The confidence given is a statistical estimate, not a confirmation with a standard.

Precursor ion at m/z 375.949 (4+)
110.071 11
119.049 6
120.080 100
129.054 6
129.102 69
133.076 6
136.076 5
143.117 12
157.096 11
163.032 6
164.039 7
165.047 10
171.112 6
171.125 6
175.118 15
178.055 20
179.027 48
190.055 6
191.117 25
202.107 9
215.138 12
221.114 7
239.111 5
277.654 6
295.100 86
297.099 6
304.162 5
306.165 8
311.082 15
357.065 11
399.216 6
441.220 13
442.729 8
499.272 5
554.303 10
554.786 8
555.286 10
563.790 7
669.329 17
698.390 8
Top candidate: AFGVELSKDIHER
Reliability: 99%
Molecular formula: C66H105N19O21
Matched intensity: 40%
Bond coverage: 9 of 12
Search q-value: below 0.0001
Species: Nitrospira moscoviensis
Annotation:
mz,ion
175.118,y_1
304.162,y_2
441.220,y_3
221.114,y_3²⁺
554.303,y_4
277.654,y_4²⁺
669.329,y_5
399.216,y_6²⁺
442.729,y_7²⁺
499.272,y_8²⁺
563.790,y_9²⁺
554.786,y_9-H2O²⁺
555.286,y_9-NH3²⁺
191.117,a_2
110.071,imm(H)
120.080,imm(F)

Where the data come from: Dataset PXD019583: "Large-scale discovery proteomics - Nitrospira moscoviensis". Taxonomy: Nitrospira moscoviensis. Experimental condition: run type: fraction series; strain: M-1; genome: NZ_CP011801.1; material: cells; medium: NOB mineral salts medium with nitrite; setting: membrane bioreactor, steady state; extract: soluble protein fraction, high pH reversed-phase fractionated; fraction: high pH fraction 8. Enzyme used for proteolysis: trypsin. Measurements were performed with Q Exactive as the instrument.